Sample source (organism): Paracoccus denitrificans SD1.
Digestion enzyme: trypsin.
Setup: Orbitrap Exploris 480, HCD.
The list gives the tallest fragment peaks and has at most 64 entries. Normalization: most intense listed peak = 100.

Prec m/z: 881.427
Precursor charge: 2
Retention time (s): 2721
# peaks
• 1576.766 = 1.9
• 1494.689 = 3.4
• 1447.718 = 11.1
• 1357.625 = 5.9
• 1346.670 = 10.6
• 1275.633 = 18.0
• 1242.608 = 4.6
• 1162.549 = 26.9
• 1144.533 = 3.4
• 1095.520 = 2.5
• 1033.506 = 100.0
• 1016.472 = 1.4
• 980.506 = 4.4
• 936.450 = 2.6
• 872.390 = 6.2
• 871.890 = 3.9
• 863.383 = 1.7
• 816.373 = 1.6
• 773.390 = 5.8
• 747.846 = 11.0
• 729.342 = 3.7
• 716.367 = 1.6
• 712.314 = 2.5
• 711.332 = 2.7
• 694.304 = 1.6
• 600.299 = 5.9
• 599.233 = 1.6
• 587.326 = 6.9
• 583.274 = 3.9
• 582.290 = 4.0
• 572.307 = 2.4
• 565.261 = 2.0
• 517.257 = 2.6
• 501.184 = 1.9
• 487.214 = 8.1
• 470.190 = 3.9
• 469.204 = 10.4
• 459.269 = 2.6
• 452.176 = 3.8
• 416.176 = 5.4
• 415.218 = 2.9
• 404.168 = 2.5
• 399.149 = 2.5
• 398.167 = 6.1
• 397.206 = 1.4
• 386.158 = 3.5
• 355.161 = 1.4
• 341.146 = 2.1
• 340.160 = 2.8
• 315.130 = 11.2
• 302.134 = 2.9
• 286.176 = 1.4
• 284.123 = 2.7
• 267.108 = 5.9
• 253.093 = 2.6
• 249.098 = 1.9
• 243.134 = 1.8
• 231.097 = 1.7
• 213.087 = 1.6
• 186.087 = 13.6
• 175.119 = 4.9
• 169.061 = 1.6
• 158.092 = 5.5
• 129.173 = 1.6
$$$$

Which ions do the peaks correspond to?
a2 (158.092); b2-NH3 (169.061); y1 (175.119); b2 (186.087); ET-H2O internal (213.087); ET internal (231.097); LE internal (243.134); AET-H2O internal (284.123); TAL internal (286.176); AET internal (302.134); b3 (315.130); b4-H2O (398.167); b4-NH3 (399.149); ETAL internal (415.218); b4 (416.176); y4 (459.269); b5-H2O (469.204); b5-NH3 (470.190); b5 (487.214); y10^2 (517.257); a6 (572.307); b6-H2O (582.290); b6-NH3 (583.274); y6 (587.326); b6 (600.299); b7-H2O (711.332); b7-NH3 (712.314); y7 (716.367); b7 (729.342); y8 (773.390); y9 (936.450); y10-NH3 (1016.472); y10 (1033.506); y11-H2O (1144.533); y11 (1162.549); y12 (1275.633); y13 (1346.670); y14 (1447.718); y15 (1576.766)

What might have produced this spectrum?
- NAETALEPYGEGAGNLR | very high

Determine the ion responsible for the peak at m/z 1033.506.
m/z 1033.506 is assigned as y10, that is, the last 10 residues (PYGEGAGNLR), charge 1+.

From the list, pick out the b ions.
b2, b3, b4, b5, b6 and b7.